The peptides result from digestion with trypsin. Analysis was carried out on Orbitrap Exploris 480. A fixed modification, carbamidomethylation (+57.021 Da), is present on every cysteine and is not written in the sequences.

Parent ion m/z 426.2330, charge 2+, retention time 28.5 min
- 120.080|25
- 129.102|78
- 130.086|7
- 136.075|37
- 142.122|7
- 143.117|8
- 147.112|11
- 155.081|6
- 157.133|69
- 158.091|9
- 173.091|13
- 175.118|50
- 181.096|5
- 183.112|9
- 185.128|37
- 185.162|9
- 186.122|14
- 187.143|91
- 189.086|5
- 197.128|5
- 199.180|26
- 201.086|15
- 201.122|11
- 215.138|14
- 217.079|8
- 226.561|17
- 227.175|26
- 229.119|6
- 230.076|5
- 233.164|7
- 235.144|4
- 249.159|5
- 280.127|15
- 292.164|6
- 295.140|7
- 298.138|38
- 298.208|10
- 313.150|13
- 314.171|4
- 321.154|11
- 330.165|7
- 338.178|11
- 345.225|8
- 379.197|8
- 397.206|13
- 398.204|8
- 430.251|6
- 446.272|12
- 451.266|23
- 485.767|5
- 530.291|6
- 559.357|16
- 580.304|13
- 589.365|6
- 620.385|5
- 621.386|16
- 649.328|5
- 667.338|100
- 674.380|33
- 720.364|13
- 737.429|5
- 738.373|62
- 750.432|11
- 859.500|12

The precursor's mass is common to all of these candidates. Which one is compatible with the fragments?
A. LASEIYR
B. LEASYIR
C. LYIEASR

Candidate A: LASEIYR. Ion matches (b and y): 7 for A, 4 for B and 2 for C.

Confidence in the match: very strong
Identified fragments: 175.118 [y1], 338.178 [y2], 451.266 [y3], 580.304 [y4], 667.338 [y5], 738.373 [y6], 185.128 [b2], 158.091 [y1-NH3], 321.154 [y2-NH3], 649.328 [y5-H2O], 720.364 [y6-H2O], 157.133 [a2], 330.165 [internal-SEI], 136.075 [immonium Y]
Apparently also in the isolation window: TIAEGKDLTAVR [z=3] - 215.138 [b2], 345.225 [y3], 446.272 [y4], 559.357 [y5], 674.380 [y6], 859.500 [y8]